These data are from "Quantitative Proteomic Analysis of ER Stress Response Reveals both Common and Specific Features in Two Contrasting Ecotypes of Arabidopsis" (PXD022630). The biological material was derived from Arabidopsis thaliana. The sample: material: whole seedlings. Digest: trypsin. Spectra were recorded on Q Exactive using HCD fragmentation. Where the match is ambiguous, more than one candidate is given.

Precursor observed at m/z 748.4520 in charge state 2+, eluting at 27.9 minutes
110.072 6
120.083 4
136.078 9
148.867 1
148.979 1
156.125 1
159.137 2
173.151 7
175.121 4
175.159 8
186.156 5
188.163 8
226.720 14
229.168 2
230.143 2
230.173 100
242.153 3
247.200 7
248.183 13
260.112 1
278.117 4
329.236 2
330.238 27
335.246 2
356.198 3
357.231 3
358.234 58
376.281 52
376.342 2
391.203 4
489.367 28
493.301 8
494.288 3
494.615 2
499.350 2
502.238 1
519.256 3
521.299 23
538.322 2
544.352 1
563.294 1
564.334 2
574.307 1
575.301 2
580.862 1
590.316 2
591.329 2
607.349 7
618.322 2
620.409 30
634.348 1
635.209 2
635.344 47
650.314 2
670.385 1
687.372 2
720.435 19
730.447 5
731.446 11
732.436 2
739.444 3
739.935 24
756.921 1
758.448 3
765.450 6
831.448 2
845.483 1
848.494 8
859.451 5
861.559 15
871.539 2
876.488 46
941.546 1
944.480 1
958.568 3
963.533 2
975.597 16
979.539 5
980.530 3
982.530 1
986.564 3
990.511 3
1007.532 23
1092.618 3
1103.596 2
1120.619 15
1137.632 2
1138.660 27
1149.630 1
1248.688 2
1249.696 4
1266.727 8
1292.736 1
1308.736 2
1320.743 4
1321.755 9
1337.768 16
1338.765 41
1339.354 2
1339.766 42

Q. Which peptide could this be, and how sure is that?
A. [+229.1629]-QYNLQMLK[+229.1629]
Reliability: firm, 99%

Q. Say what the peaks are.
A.
* 230.17 = intact tag
* 358.23 = b1
* 376.28 = y1
* 635.34 = b3
* 876.49 = b5
* 620.41 = y3
* 489.37 = y2
* 1138.66 = y7
* 330.24 = a1
* 739.94 = prec-NH3(2+)
* 1007.53 = b6
* 521.30 = b2
* 975.60 = y6
* 861.56 = y5
* 1120.62 = b7
* 731.45 = y4-NH3
* 136.08 = imm(Y)
* 493.30 = a2
* 848.49 = a5
* 607.35 = a3
* 979.54 = a6
* 278.12 = internal YN
* 391.20 = internal YNL
* 958.57 = y6-NH3
* 1092.62 = a7
* 980.53 = a6 M+1
* 739.44 = prec-H2O(2+)
* 356.20 = internal NLQ
* 242.15 = internal LQ
* 990.51 = b6-NH3
* 519.26 = internal YNLQ
* 618.32 = b3-NH3
* 1103.60 = b7-NH3
* 260.11 = internal QM

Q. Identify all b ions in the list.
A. b1, b2, b3, b5, b6 and b7.

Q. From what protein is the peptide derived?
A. Eukaryotic translation initiation factor 3 subunit E (TIF3E1, Q9C5Z3), residues 114 to 121.